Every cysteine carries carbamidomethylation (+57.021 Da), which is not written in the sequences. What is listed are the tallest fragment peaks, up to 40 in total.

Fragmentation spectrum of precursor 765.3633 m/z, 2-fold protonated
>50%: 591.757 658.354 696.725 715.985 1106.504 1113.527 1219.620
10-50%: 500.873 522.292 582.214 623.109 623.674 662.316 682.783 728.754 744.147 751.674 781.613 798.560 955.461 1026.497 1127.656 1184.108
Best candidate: TSVESASSQMFIDK
Reliability: 0.90
Elemental formula: C64H104N16O25S
Precursor mass error: +2.7 ppm
Bonds covered: 4 of 13
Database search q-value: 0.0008
Neutral mass: 1528.712 Da
Fragment ions: y10 at 1113.527; y9 at 1026.497; y8 at 955.461; y4 at 522.292; y12-H2O(2+) at 662.316

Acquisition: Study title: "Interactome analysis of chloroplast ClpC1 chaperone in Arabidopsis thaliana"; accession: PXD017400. In terms of species, the sample is from Arabidopsis thaliana. The sample: material: rosette leaf, StrepTactin affinity eluate. Proteolysis was carried out with trypsin. Acquisition instrument: Q Exactive.